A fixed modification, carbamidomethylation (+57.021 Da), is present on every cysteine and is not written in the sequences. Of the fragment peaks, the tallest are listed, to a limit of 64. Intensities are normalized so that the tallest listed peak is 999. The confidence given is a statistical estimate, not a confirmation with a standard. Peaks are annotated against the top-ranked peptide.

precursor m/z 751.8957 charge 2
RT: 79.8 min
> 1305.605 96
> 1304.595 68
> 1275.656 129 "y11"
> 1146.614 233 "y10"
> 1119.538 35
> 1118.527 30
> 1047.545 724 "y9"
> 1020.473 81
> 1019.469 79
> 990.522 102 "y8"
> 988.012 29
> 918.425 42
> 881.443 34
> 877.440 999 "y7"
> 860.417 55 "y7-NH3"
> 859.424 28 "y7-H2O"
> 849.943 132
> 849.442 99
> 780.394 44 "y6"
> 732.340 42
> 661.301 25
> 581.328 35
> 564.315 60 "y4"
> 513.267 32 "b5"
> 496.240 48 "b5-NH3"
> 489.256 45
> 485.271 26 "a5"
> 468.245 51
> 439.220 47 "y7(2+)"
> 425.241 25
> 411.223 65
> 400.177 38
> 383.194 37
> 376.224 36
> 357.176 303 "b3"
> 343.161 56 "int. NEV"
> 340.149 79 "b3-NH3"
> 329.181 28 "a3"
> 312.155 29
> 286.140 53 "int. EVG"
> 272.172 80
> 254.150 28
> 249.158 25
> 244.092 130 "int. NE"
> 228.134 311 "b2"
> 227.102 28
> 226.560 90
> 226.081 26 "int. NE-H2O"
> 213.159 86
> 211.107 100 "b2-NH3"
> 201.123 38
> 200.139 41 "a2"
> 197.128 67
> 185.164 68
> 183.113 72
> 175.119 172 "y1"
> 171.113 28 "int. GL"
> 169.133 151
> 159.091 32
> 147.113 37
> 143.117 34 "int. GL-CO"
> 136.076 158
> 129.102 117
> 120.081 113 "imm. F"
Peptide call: LNEVGLPSEFLER
Match probability: 99%
Modifications: none | Calculated monoisotopic mass: 1501.7777 Da | Intensity explained: 64% | Bond coverage: 8 of 12 | Order taken from the database: L1-N2, S8-E9, F10-E12

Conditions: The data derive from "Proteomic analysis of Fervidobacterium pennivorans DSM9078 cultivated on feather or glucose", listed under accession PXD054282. Derived from Fervidobacterium pennivorans DSM 9078. Conditions of this sample: strain: DSM 9078; genome: CP003260. The sample was digested using trypsin. Instrument of acquisition: Orbitrap Exploris 480.